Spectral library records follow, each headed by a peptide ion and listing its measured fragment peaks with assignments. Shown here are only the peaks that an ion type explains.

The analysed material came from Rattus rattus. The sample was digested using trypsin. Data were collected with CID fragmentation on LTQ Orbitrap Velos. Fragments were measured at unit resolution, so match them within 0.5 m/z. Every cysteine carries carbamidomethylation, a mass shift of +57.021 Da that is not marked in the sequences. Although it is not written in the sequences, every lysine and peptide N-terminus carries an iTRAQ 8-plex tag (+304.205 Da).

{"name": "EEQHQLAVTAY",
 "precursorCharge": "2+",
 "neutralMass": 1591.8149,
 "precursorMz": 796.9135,
 "mz": [434.29, 478.86, 535.38, 563.25, 570.91, 620.50, 662.05, 671.07, 691.41, 692.48, 697.60, 706.37, 828.49, 829.45, 956.55, 957.62, 1069.63, 1070.59, 1140.65, 1239.67, 1240.67],
 "abundance": [395, 2993, 3813, 599, 9106, 4799, 9999, 1415, 528, 146, 3020, 925, 1162, 223, 927, 229, 832, 340, 666, 605, 311],
 "assignment": ["b1", "b5 2+", "a2", "b2", "b7 2+", "b8 2+", "b9-H2O 2+", "b9 2+", "b3", "b3 isotope", "b10-H2O 2+", "b10 2+", "b4", "b4 isotope", "b5", "b5 isotope", "b6", "b6 isotope", "b7", "b8", "b8 isotope"]}
Match confidence: 0.99